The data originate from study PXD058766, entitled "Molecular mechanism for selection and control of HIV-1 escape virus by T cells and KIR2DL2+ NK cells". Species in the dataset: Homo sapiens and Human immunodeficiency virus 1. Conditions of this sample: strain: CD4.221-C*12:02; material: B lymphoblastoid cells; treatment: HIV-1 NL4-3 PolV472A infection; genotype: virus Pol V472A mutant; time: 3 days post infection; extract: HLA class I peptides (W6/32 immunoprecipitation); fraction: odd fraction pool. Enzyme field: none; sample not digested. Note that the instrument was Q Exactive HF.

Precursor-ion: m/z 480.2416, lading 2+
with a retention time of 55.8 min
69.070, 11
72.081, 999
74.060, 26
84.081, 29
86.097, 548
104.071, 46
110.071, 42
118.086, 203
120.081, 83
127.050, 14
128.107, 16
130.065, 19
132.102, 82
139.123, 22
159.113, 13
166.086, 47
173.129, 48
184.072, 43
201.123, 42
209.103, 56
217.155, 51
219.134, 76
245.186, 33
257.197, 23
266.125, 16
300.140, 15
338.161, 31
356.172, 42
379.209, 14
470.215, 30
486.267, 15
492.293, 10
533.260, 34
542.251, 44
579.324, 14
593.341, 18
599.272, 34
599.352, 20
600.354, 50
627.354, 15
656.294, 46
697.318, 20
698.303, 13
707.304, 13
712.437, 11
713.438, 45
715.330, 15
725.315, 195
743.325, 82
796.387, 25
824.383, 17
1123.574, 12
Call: HAFWGGSVV - 99%
Mods: none
Theoretical neutral mass: 958.4661 Da
Precursor error: +2.7 ppm
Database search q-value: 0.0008
From protein: Ankyrin repeat domain-containing protein 17 (ANKRD17, O75179)
Position in protein: 2266-2274
Stretches of unproven order: H1-A2
Interpreted peaks:
imm. V	72.081
y1	118.086
b7-H2O	725.315
imm. F	120.081
b7	743.325
b2	209.103
y2	217.155
b6	656.294
b4	542.251
imm. H	110.071
b3	356.172
b5	599.272
b3-H2O	338.161
b8-H2O	824.383
a7	715.330
b5++	300.140